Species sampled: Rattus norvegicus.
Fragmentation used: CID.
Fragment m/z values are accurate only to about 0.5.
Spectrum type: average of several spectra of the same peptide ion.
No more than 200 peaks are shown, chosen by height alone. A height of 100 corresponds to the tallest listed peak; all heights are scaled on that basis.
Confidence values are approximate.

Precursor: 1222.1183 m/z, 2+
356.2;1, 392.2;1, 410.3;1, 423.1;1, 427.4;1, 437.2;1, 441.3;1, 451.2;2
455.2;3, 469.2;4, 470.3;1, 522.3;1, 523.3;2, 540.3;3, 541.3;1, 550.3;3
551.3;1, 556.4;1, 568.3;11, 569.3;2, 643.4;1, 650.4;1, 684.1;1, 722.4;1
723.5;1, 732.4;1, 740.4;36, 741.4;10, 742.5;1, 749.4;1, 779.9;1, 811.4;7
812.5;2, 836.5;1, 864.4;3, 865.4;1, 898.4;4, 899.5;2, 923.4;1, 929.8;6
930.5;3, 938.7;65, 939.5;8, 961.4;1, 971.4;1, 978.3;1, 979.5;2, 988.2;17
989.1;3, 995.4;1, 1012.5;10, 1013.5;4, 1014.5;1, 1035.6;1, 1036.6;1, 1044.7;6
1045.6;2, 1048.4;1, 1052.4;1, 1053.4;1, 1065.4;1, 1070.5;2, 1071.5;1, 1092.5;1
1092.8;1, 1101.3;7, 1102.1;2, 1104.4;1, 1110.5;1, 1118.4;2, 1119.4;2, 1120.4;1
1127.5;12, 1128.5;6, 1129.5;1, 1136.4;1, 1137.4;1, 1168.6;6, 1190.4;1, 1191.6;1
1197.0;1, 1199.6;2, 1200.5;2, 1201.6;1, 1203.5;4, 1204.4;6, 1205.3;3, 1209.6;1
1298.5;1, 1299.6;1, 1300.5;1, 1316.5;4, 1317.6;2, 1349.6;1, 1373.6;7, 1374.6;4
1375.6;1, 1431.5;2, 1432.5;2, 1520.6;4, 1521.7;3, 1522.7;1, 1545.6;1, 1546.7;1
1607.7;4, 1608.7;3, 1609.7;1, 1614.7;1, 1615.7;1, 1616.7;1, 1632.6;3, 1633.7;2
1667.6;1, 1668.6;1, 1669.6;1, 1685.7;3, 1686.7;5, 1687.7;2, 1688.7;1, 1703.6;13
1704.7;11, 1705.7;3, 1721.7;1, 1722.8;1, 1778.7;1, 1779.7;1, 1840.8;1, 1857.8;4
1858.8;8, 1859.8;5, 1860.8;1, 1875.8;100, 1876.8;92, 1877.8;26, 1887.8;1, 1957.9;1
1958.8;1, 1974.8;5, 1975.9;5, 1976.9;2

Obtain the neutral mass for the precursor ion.
Take the m/z, subtract 1.00728, multiply what remains by 2, and you get 2442.222 Da.

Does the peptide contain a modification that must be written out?
No, none.

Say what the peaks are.
740.4,y6
811.4,y7 +A
898.4,y8 +S
1012.5,y9 +N
1127.5,y10 +D
1373.6,y12 +FV
1520.6,y13 +F
1607.7,y14 +S
1875.8,y17 +PGN
938.7,y17++
988.2,y18++ +V
1044.7,y19++ +L
1101.3,y20++ +L
568.3,b5
1070.5,b10
1316.5,b12 +FV
1431.5,b13 +D
1632.6,b15 +NS
1857.8,y17-H2O
1858.8,y17-NH3
550.3,b5-H2O
1200.5,b11-NH3
1685.7,b16-H2O
1686.7,b16-NH3
540.3,a5
1703.6,b16 or y15-H2O
551.3,b5-H2O 13C
569.3,b5 13C
741.4,y6 13C
812.5,y7 13C
899.5,y8 13C
1013.5,y9 13C
1071.5,b10 13C
1128.5,y10 13C
1201.6,b11-NH3 13C
1317.6,b12 13C
1374.6,y12 13C
1432.5,b13 13C
1521.7,y13 13C
1608.7,y14 13C
1633.7,b15 13C
1687.7,b16-NH3 13C
1859.8,y17-NH3 13C
1876.8,y17 13C

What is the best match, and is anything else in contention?
EILLVPGNSFFVDNSAPSSFFR
Assignment confidence: confident

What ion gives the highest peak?
The ion y17 gives the peak at m/z 1875.8; it corresponds to the last 17 residues (PGNSFFVDNSAPSSFFR), charge 1+.